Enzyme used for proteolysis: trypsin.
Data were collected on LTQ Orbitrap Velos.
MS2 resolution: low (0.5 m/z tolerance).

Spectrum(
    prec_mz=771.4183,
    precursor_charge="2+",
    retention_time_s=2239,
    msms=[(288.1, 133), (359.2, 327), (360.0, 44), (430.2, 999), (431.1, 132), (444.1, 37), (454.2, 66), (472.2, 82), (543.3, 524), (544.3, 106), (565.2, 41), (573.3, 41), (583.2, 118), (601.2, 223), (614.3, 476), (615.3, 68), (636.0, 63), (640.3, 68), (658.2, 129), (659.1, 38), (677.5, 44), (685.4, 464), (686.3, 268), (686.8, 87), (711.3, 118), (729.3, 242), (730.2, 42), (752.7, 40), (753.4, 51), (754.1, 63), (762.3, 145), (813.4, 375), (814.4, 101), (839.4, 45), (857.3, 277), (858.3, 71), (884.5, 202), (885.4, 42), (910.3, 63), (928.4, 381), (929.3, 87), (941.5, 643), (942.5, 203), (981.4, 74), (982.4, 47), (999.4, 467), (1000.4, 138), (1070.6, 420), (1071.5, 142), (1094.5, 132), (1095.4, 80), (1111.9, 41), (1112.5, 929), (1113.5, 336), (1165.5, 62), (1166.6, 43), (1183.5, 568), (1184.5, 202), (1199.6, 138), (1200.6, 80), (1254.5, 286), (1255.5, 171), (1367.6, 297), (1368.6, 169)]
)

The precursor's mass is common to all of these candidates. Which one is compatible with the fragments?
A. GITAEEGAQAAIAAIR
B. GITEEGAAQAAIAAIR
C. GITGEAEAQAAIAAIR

Choose A, GITAEEGAQAAIAAIR. Totals of matched b and y ions: 24 for A, 19 for B and 19 for C.

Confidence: 0.99
Identified fragments: y4 at 430.2, b12 at 1112.5, y10 at 941.5, b13 at 1183.5, y5 at 543.3, y6 at 614.3, b11 at 999.4, y7 at 685.4, y11 at 1070.6, b10 at 928.4, y8 at 813.4, b12 iso1 at 1113.5, y3 at 359.2, b15 at 1367.6, b14 at 1254.5, b9 at 857.3, y7 iso1 at 686.3, b8 at 729.3, b6 at 601.2, y10 iso1 at 942.5, y9 at 884.5, b13 iso1 at 1184.5, b14 iso1 at 1255.5, b15 iso1 at 1368.6, prec-H2O++ at 762.3, y11 iso1 at 1071.5, b11 iso1 at 1000.4, y12 at 1199.6, y2 at 288.1, y4 iso1 at 431.1, b12-H2O at 1094.5, b7 at 658.2, b6-H2O at 583.2, b8-H2O at 711.3, y5 iso1 at 544.3, y8 iso1 at 814.4, b10 iso1 at 929.3, y14++ at 686.8, b5 at 472.2, y12 iso1 at 1200.6, b11-H2O at 981.4, b9 iso1 at 858.3, y6 iso1 at 615.3, b7-H2O at 640.3, b5-H2O at 454.2, y13++ at 636.0, b10-H2O at 910.3, b13-H2O at 1165.5, b9-H2O at 839.4, y3 iso1 at 360.0, y9 iso1 at 885.4, b8 iso1 at 730.2, a6 at 573.3, b7 iso1 at 659.1, a5 at 444.1